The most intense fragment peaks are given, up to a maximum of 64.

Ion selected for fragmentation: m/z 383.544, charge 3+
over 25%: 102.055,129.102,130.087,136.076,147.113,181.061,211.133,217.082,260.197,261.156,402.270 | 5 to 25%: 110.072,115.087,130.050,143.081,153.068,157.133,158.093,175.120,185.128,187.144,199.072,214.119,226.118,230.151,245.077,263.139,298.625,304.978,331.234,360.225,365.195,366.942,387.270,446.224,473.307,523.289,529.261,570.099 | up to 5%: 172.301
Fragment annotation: 102.055 (E immonium) | 129.102 (y1-H2O+) | 130.087 (y1-NH3+) | 147.113 (y1+) | 214.119 (int. AAA) | 230.151 (b2+) | 260.197 (y2+) | 331.234 (y3+) | 402.270 (y4+) | 446.224 (b4+) | 473.307 (y5+) | 529.261 (b5-H2O+)
Peptide: TKTDTEAAALK
Confidence: firm, 99%
PTMs: none
Elemental formula: C48H85N13O19
Intensity explained: 47%
Bonds covered: 7 of 10
Taxon: Bacillus subtilis

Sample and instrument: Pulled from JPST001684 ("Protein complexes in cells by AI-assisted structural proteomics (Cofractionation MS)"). Organism: Bacillus subtilis subsp. subtilis str. 168. Sample conditions: strain: 168. The proteins were cleaved with trypsin. The peptides were measured on Q Exactive.